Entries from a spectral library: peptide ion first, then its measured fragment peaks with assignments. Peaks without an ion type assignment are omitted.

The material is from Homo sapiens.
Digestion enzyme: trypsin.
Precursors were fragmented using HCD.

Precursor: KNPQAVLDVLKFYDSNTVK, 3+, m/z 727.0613
<peaks>
> 129.102,100 = y1-H2O+
> 120.081,24 = imm F
> 147.113,22 = y1+
> 136.076,18 = imm Y
> 226.118,18 = b2-NH3+
> 973.459,17 = y8+
> 969.524,14 = y17++ isotope
> 1101.556,10 = y9+
> 297.155,9 = int. PQA
> 969.023,9 = y17++
> 826.392,8 = y7+
> 663.330,8 = y6+
> 548.303,7 = y5+
> 866.474,7 = b8+
> 965.539,6 = b9+
> 624.334,5 = int. PQAVLD
> 396.223,5 = int. PQAV
> 1214.643,5 = y10+
> 551.281,4 = y9++
> 1428.728,4 = y12+
</peaks>
Probability correct: 0.99

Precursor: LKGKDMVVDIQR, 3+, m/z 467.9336
<peaks>
> 531.289,100 = y4+
> 630.357,88 = y5+
> 416.261,53 = y3+
> 175.119,41 = y1+
> 975.492,22 = y8+
> 644.856,21 = y11++
> 729.425,21 = y6+
> 772.438,17 = b7+
> 303.177,15 = y2+
> 860.465,14 = y7+
> 673.369,13 = b6+
> 286.150,11 = y2-NH3+
> 186.123,11 = int. KG
> 432.190,8 = int. GKDM
> 242.186,7 = b2+
> 1160.612,4 = y10+
> 986.530,2 = b9+
</peaks>
Probability correct: 0.99